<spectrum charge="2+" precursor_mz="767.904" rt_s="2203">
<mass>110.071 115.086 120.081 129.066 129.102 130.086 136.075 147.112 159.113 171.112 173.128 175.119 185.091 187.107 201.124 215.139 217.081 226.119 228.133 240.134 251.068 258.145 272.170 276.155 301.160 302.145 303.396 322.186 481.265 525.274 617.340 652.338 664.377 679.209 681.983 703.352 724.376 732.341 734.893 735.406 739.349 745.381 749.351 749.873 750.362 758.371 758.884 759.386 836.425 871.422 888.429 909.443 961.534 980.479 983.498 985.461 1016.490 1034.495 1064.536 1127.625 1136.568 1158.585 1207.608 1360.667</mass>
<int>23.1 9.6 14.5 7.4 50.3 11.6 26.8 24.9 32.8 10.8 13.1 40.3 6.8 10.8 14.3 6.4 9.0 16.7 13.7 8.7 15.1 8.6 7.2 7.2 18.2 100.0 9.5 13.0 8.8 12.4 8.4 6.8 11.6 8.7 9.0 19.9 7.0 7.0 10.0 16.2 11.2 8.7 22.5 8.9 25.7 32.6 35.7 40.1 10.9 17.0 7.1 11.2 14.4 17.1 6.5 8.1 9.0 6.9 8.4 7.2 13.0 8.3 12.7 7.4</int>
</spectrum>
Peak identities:
y1 +R 175.119
y5 664.377
y7 +GD 836.425
y9 +VE 1064.536
b8 871.422
b9 +N 985.461
precursor-17^2+ 759.386
imm Y 136.075
Call: NSLRVEGDNIYVR (fairly high)
Theoretical neutral mass: 1533.7900 Da | Matched intensity: 16% | Backbone bonds with an ion: 5 of 12 | Protein match: Band 4.1-like protein 2 (EPB41L2, O43491) | Position in protein: 613-625 | Species: Homo sapiens | Observed mass: 1533.793 Da | Stretches of unproven order: N1-R4, V5-E6, G7-D8, I10-V12

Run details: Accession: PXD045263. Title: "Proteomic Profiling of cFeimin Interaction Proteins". The sample derives from Homo sapiens. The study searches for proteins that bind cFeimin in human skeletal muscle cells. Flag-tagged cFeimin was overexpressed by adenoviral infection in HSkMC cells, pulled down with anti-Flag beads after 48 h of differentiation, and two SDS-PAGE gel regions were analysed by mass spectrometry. Recorded for this sample: strain: HSkMC; material: skeletal muscle cells; genotype: overexpression of Flag-tagged cFeimin; treatment: adenoviral infection; bait Flag-cFeimin; time: 48 h differentiation; extract: anti-Flag (DYKDDDK) agarose pull-down; fraction: gel region 75-150 kDa. Digestion of the proteins employed trypsin. Instrument: Orbitrap Fusion, HCD.